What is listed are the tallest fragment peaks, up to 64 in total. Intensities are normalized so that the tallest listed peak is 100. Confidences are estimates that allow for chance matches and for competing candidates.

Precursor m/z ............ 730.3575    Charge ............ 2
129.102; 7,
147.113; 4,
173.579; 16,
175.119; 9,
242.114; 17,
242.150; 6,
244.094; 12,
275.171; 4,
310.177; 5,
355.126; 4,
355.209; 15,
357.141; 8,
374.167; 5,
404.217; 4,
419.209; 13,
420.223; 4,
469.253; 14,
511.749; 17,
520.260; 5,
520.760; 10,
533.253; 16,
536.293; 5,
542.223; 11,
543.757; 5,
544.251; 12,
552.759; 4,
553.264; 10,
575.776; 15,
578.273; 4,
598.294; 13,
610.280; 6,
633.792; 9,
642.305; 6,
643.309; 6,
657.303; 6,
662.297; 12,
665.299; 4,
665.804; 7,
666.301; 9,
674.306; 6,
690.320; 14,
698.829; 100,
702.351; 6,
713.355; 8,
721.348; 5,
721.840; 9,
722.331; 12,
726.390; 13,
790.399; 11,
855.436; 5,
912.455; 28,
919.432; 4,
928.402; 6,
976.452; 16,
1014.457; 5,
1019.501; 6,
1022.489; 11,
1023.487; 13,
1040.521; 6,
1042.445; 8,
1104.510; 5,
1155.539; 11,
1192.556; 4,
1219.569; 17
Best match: RHLEFSHDQYK (99%)
Modifications: none
Monoisotopic mass: 1458.7004 Da
Bonds covered: 6 of 10
Residues whose order the peaks leave open: R1-E4, F5-S6
Peak assignments: 129.102 = y_1-H2O | 147.113 = y_1 | 310.177 = y_2 | 420.223 = y_3-H2O | 511.749 = b_8(2+) | 536.293 = b_4 | 553.264 = y_4 | 575.776 = b_9(2+) | 643.309 = y_10-H2O(2+) | 657.303 = b_10(2+) | 690.320 = y_5 | 721.348 = parent-H2O(2+) | 721.840 = parent-NH3(2+) | 1022.489 = b_8 | 1023.487 = b_8 isotope

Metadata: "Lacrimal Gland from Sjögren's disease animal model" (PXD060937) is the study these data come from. This sample is of Mus musculus origin. The sample: material: lacrimal gland; strain: BALB/c; health: healthy control; time: 38 weeks of age; extract: urea lysate, S-Trap tryptic digest. The protease used was trypsin. Mass spectrometer: Orbitrap Fusion ETD. Fragmentation method: HCD.